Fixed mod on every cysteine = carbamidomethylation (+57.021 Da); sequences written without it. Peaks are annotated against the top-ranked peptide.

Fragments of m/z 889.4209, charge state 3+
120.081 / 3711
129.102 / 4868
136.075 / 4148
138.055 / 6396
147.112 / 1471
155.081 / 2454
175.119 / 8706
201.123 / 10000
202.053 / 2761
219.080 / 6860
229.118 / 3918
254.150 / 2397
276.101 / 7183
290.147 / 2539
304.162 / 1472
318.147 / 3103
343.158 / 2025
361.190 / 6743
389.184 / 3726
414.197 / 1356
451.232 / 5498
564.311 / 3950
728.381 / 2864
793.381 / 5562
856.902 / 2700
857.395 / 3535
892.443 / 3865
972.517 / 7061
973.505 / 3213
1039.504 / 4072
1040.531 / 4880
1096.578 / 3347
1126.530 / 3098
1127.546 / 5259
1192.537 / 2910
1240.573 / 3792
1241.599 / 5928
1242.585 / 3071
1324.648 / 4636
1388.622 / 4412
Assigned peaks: y1 +R at 175.119, y2 +E at 304.162, y3 +F at 451.232, y4 +I at 564.311, y6 +ND at 793.381, y7 +V at 892.443, y8 +F at 1039.504, y9 +S at 1126.530, y10 +N at 1240.573, b8-18(2+) at 389.184, int. NDI at 343.158, immonium F at 120.081
Ranked matches:
1. HPDTGISSKAMGIMNSFVNDIFER | fairly confident, 90%
PTMs: none; Share of listed intensity explained: 29%; Residues the ladder does not order: H1-M14, N19-D20

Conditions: Organism: Homo sapiens. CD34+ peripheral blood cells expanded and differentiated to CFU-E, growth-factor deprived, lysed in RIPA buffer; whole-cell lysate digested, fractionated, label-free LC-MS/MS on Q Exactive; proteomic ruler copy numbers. Sample details: strain: primary erythroid progenitor (CFU-E) cells; material: whole cell lysate; clinical group: healthy donor; treatment: unstimulated, growth factor deprived; method: label-free LC-MS/MS, Q Exactive. MS2 fragmentation method: HCD.